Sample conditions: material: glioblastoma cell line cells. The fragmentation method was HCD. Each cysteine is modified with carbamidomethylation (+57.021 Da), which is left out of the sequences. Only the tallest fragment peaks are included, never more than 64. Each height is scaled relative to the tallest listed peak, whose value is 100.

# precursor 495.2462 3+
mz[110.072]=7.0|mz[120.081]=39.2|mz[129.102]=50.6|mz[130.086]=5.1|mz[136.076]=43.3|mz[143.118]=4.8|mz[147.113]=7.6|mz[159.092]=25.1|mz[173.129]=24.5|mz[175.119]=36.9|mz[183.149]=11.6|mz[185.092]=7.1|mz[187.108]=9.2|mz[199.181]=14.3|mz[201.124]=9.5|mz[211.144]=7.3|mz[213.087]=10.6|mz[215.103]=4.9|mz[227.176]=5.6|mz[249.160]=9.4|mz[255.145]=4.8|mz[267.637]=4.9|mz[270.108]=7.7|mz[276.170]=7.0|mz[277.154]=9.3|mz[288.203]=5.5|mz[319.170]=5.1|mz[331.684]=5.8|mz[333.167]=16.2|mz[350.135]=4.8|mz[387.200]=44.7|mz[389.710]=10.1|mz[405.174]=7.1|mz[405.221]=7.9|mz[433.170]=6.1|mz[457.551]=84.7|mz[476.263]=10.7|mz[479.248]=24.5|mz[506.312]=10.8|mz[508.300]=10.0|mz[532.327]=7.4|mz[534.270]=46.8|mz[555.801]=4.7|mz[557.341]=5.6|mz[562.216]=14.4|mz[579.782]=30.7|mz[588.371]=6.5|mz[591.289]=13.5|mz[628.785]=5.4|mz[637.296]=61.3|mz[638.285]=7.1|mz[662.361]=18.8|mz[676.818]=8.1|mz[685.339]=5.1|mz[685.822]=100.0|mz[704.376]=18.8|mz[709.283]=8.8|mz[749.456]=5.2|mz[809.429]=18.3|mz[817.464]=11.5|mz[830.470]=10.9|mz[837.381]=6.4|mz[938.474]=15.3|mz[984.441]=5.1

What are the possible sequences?
LPDGYEFKFPN(+0.98)R
ID confidence: near certain, 99%
Lower-ranked matches: none

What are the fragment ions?
mz,ion
175.119,y(1)
387.200,y(3)
534.270,y(4)
267.637,y(4)²⁺
662.361,y(5)
331.684,y(5)²⁺
809.429,y(6)
405.221,y(6)²⁺
938.474,y(7)
579.782,y(9)²⁺
637.296,y(10)²⁺
685.822,y(11)²⁺
457.551,y(11)³⁺
211.144,b(2)
628.785,y(10)-NH3²⁺
676.818,y(11)-H2O²⁺
183.149,a(2)
185.092,int PD-CO
213.087,int PD
270.108,int PDG
276.170,int FK
350.135,int GYE
433.170,int PDGY
562.216,int PDGYE
709.283,int PDGYEF
120.081,imm(F)
136.076,imm(Y)